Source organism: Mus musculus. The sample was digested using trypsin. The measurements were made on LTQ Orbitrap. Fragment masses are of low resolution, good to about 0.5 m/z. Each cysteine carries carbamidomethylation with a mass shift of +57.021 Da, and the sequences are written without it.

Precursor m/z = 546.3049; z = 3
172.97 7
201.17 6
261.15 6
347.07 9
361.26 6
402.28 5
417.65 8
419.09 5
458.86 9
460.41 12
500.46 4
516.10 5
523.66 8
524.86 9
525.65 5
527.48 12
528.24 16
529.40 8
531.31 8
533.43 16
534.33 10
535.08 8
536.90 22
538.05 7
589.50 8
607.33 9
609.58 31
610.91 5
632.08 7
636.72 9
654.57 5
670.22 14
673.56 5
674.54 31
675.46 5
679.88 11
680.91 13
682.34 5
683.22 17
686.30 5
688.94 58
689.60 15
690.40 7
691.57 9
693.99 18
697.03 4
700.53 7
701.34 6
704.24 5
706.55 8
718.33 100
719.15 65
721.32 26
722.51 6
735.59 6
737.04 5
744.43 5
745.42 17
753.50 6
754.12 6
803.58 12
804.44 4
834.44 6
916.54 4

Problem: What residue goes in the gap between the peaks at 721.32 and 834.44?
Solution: The residue matching the gap of 113.12 is leucine or isoleucine (L/I), residue mass 113.08.

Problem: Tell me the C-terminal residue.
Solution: K, lysine.

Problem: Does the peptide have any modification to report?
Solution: Yes, oxidation on M10.

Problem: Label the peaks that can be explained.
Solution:
| m/z | ion |
|---|---|
| 347.07 | y3 |
| 460.41 | y4 |
| 607.33 | y5 |
| 721.32 | y6 |
| 834.44 | y7 |
| 417.65 | y7(2+) |
| 688.94 | y12(2+) |
| 745.42 | y13(2+) |
| 261.15 | b2 |
| 674.54 | b6 |
| 803.58 | b7 |
| 402.28 | b7(2+) |
| 916.54 | b8 |
| 458.86 | b8(2+) |
| 589.50 | b10(2+) |
| 689.60 | b12(2+) |
| 675.46 | b6 iso1 |
| 722.51 | y6 iso1 |
| 804.44 | b7 iso1 |

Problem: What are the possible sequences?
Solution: {"FLDKAVELNM[Oxidation]ISLK": "99%"}

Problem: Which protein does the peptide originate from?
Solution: Phosphoserine aminotransferase (Psat1, Q99K85), residues 320 to 333.

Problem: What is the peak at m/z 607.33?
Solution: Identity of m/z 607.33: y5 - the last 5 residues (MISLK), charge 1+.

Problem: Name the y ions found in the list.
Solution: y3, y4, y5, y6, y7, y12 and y13.

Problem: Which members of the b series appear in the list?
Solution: b2, b6, b7, b8, b10 and b12.